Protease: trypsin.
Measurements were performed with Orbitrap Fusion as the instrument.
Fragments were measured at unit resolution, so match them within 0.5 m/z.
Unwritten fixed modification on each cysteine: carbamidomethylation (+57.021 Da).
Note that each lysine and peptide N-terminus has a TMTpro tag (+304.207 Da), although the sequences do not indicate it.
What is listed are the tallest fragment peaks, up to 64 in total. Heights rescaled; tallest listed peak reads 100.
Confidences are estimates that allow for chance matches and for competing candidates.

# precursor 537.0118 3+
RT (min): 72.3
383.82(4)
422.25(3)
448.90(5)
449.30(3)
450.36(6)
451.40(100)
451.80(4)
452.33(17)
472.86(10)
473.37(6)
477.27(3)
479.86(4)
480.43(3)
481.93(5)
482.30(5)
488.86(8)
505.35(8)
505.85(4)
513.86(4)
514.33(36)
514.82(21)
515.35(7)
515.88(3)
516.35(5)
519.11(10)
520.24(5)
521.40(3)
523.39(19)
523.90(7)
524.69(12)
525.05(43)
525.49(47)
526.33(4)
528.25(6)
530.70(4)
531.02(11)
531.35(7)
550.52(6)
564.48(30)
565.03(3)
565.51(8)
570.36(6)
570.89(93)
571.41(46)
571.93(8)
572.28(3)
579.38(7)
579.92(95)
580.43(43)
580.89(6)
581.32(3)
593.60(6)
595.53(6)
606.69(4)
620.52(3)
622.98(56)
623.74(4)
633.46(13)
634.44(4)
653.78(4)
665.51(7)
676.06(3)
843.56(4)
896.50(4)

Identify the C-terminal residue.
Residue: lysine (K).

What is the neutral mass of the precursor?
1608.014 Da, found by subtracting 1.00728 from the m/z and multiplying the difference by 3.

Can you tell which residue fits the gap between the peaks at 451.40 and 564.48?
The distance between the peaks is 113.08, which fits the residue mass of leucine or isoleucine (L/I), 113.08.

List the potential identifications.
TQVPLTTLK
Posterior probability: 99%

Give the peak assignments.
y(1) 451.40
b(8)^2+ 579.92
b(8)-H2O^2+ 570.89
b(7)-H2O^2+ 514.33
y(2) 564.48
b(7)^2+ 523.39
b(3) 633.46
parent-H2O^3+ 531.02
b(6)^2+ 472.86
y(6)^2+ 488.86
y(3) 665.51
b(5) 843.56
b(3) M+1 634.44

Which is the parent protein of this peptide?
LRRC37A/B like protein 1 C-terminal domain-containing protein (LOC716147, A0A5F8A484), residues 746 to 754 (other genes whose proteins hold it: 2).

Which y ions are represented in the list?
y1, y2, y3 and y6.